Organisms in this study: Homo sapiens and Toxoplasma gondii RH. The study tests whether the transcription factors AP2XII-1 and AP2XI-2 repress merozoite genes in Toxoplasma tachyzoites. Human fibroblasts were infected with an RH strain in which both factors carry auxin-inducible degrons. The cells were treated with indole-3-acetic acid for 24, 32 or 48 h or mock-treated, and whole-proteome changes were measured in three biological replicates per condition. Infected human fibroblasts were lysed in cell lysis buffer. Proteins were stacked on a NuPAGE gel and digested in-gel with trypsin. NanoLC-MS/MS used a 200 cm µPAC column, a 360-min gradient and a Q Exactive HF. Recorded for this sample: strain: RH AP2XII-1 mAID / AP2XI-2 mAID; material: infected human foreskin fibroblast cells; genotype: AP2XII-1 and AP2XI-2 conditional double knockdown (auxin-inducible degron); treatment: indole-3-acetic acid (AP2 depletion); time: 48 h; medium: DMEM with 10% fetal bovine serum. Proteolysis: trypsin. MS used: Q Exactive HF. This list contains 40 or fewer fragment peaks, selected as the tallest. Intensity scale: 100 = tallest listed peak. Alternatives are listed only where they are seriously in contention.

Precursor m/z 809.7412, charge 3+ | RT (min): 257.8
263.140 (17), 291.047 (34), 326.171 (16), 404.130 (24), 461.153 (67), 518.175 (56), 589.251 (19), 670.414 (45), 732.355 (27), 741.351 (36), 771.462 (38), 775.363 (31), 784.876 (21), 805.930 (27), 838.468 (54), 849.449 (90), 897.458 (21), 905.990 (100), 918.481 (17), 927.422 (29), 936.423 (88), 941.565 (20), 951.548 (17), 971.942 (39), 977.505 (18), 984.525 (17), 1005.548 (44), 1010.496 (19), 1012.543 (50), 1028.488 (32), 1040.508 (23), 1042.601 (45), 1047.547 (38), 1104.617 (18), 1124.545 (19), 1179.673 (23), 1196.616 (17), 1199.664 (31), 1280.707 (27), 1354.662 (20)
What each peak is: y(6) (670.414), y(7) (771.462), y(9) (941.565), y(11) (1179.673), y(12) (1280.707), y(15)²⁺ (805.930), y(16)²⁺ (849.449), y(17)²⁺ (905.990), y(20)²⁺ (1012.543), b(2) (291.047), b(3) (404.130), b(4) (461.153), b(5) (518.175), internal-PLD (326.171)
Sequences that fit:
1. C(pyrocam)M(ox)LGGVLSC(cam)GLTHTAVTPLDVVK 90%
Modified residues: cyclised carbamidomethylation on C1, oxidation on M2 and carbamidomethylation on C9 | Mass error: +0.4 ppm | Intensity explained: 45% | From protein: Phosphate carrier protein, putative (BN1205_029620, B9PRN1) | Organism: Toxoplasma gondii | Measured neutral mass: 2426.202 Da | Residues the ladder does not order: C1-M2, C9-L11, H13-T14, A15-V16, P18-K23